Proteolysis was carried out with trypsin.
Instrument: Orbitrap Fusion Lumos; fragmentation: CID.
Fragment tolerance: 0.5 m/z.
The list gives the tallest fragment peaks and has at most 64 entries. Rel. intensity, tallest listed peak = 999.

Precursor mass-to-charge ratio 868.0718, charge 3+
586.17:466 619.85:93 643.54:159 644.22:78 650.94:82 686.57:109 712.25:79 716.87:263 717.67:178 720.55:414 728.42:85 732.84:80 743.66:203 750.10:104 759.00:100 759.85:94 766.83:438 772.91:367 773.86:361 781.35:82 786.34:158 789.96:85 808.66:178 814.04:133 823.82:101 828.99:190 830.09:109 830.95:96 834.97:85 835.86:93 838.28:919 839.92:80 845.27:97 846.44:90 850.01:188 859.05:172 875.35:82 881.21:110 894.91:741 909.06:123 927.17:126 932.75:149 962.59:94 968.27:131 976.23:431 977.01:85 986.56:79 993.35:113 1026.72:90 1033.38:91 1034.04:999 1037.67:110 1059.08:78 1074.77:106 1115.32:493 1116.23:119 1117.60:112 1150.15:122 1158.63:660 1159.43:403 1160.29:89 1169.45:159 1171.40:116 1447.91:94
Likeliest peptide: GC[+125.0477]SYDYIEIFDGPHHSSPLIAR
Estimated probability: 0.99
Modifications: N-ethylmaleimide on C2
Calculated monoisotopic mass: 2601.1958 Da
Precursor error: -0.9 ppm
Protein match: Scavenger receptor cysteine-rich domain-containing protein DMBT1 (Dmbt1, Q60997)
Protein positions: 1683-1704
Taxon: Mus musculus
Observed mass: 2601.194 Da
Peak identities: 1034.04 is y18 2+; 838.28 is y15 2+; 894.91 is y16 2+; 1115.32 is y19 2+; 586.17 is y11 2+; 976.23 is y17 2+; 1169.45 is b9; 927.17 is b7; 644.22 is y12 2+